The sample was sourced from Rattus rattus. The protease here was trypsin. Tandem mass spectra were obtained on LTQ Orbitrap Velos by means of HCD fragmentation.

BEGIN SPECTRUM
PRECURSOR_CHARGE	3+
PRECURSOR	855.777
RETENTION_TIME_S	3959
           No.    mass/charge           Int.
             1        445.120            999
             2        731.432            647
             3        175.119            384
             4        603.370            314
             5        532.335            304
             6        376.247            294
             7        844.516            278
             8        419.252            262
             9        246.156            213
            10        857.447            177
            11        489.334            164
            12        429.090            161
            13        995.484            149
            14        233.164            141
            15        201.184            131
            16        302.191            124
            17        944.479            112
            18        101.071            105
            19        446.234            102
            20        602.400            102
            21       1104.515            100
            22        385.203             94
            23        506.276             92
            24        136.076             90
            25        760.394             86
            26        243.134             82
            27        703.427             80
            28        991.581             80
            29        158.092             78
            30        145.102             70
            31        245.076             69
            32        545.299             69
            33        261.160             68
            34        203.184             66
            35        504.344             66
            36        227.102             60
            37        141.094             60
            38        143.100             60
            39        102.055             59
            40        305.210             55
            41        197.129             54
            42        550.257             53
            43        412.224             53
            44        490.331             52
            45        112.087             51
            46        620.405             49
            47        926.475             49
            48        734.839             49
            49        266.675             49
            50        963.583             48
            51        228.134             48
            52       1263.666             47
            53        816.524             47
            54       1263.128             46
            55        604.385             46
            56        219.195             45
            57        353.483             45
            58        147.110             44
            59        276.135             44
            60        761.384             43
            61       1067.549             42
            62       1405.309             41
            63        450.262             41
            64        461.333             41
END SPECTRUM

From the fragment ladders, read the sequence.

With m/z 855.777 and charge 3+, the precursor has a neutral mass of 2564.309 Da.

y ladder from the C-terminus, baseline water + proton = 19.018:
y1 175.119: +156.101 = R
y2 246.156: +71.037 = A
y4 446.234: +200.078 = tentatively A + E, order unknown
y5 545.299: +99.065 = V
y7 760.394: +215.095 = tentatively N + T, or Q + S, order unknown
y8 857.447: +97.053 = P
y9 944.479: +87.032 = S
y10 1104.515: +160.036 = C(+57.02)
Step from the final y ion to the whole peptide (MH+): 1460.80 = residues not identified by this step

b ions: N-terminus first, starting mass one proton (1.007):
b1 419.252: +418.245 = N with the terminal +304.21
b2 532.335: +113.083 = L/I
b3 603.370: +71.035 = A
b4 731.432: +128.062 = Q
b5 844.516: +113.084 = L/I
b6 991.581: +147.065 = F

Given the precursor mass, the b ion at 991.581 and the y ion at 1104.515 break bonds that are 470.23 apart: residues not identified by this step

These singly charged ions give only part of the sequence: (+304.21)-NLAQLF{470.23}C(+57.02)SP{215.095}V{200.078}AR. I and L are not distinguished.

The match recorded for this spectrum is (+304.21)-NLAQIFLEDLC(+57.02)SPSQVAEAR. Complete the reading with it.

- LEDL: calculated 470.238, observed 470.23
- SQ: calculated 215.091, observed 215.095
- AE: calculated 200.080, observed 200.078
Calculated mass 2564.321 Da; observed 2564.309 Da.

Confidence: almost certain, 99%
Annotated peaks:
| m/z | ion |
|---|---|
| 101.071 | immonium Q |
| 102.055 | immonium E |
| 112.087 | immonium R-NH3 |
| 158.092 | y1-NH3 |
| 175.119 | y1 |
| 228.134 | QV internal |
| 233.164 | IF-CO internal |
| 243.134 | LE internal |
| 245.076 | ED internal |
| 246.156 | y2 |
| 261.160 | IF internal |
| 305.210 | cleaved tag |
| 419.252 | b1 |
| 446.234 | y4 |
| 504.344 | a2 |
| 532.335 | b2 |
| 545.299 | y5 |
| 603.370 | b3 |
| 703.427 | a4 |
| 731.432 | b4 |
| 760.394 | y7 |
| 816.524 | a5 |
| 844.516 | b5 |
| 857.447 | y8 |
| 926.475 | y9-H2O |
| 944.479 | y9 |
| 963.583 | a6 |
| 991.581 | b6 |
| 1104.515 | y10 |